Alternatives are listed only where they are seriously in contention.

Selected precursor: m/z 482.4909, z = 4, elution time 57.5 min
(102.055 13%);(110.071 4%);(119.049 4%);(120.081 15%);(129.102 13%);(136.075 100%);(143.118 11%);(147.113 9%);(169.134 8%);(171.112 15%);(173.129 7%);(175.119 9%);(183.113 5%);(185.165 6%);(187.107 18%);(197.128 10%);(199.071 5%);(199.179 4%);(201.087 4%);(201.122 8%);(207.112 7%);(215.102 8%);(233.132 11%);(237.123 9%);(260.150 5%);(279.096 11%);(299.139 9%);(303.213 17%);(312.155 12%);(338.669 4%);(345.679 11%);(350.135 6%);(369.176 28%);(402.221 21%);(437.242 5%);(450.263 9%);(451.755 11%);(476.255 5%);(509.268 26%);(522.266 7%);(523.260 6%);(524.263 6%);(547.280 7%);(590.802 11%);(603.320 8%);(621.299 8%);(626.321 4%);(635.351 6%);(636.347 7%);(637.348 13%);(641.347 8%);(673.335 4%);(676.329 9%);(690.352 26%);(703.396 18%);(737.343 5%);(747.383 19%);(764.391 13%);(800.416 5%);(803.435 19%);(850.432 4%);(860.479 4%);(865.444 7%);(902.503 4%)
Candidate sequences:
#1 FKEAAEAYDVLSNADKR - probable, 90%
Mods: none | Formula: C84H131N23O29 | Precursor mass error: -7.2 ppm | Intensity explained: 50% | Bonds covered: 9 of 16 | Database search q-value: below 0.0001 | Organism: Bacteroides intestinalis | Neutral mass: 1925.934 Da
Assigned peaks:
136.075 → imm. Y
690.352 → y(6)
509.268 → y(9)²⁺
402.221 → y(7)²⁺
803.435 → y(7)
187.107 → internal DV-CO
303.213 → y(2)
120.081 → imm. F
102.055 → imm. E
590.802 → y(10)²⁺
345.679 → y(6)²⁺
451.755 → y(8)²⁺
279.096 → internal YD
175.119 → y(1)
676.329 → b(6)
603.320 → y(5)
215.102 → internal DV
350.135 → internal AYD
338.669 → b(6)²⁺
902.503 → y(8)
626.321 → y(11)²⁺
201.087 → internal EA
Another precursor seems to contribute: VTELFEAR, 2+, precursor 482.76. Ions: b(2) 201.122, y(4) 522.266, y(5) 635.351, y(6) 764.391, y(7) 865.444

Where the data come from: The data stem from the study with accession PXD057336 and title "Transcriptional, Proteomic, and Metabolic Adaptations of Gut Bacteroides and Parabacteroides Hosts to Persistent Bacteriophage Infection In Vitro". The digest was prepared with trypsin. Measured on Orbitrap Exploris 480 (HCD).